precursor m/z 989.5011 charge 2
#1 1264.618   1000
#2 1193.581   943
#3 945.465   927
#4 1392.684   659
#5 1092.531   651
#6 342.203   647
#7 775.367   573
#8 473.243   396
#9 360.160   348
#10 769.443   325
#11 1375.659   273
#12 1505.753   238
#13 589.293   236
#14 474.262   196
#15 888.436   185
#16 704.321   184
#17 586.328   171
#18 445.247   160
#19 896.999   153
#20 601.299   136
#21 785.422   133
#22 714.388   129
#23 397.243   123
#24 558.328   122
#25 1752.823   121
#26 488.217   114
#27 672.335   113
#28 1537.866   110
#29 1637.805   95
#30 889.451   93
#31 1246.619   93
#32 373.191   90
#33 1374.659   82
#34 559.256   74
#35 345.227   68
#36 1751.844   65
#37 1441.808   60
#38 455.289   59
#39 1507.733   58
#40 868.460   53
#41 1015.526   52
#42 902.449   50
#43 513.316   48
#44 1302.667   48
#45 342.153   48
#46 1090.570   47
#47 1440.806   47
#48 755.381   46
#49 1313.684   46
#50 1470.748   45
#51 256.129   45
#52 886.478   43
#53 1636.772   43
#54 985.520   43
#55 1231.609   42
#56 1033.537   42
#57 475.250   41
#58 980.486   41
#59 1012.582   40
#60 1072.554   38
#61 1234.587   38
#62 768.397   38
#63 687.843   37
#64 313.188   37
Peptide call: ILDMLQATFGLADDEVAR (prob. 99%)
Precursor error: -0.0 ppm
Bonds covered: 14 of 17
Stretches of unproven order: V16-R18
Matched peaks: 345.227 -> y3, 474.262 -> y4, 589.293 -> y5, 704.321 -> y6, 775.367 -> y7, 888.436 -> y8, 945.465 -> y9, 1092.531 -> y10, 1193.581 -> y11, 1264.618 -> y12, 1392.684 -> y13, 1505.753 -> y14, 1751.844 -> y16, 342.203 -> b3, 473.243 -> b4, 586.328 -> b5, 714.388 -> b6, 785.422 -> b7, 886.478 -> b8, 1033.537 -> b9, 1090.570 -> b10, 1246.619 -> y12-H2O, 1374.659 -> y13-H2O, 1375.659 -> y13-NH3, 687.843 -> y13-H2O++, 768.397 -> b7-NH3, 868.460 -> b8-H2O, 1015.526 -> b9-H2O, 1072.554 -> b10-H2O, 445.247 -> a4, 558.328 -> a5, 980.486 -> parent-H2O++, 313.188 -> internal LQA, 360.160 -> internal LDM, 373.191 -> internal MLQ, 488.217 -> internal DMLQ

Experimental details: The sample derives from Myxococcus xanthus DK 1622. Conditions of this sample: strain: DK1622 background; material: cells. enzyme=trypsin. Instrument and fragmentation method: Orbitrap Exploris 480, HCD.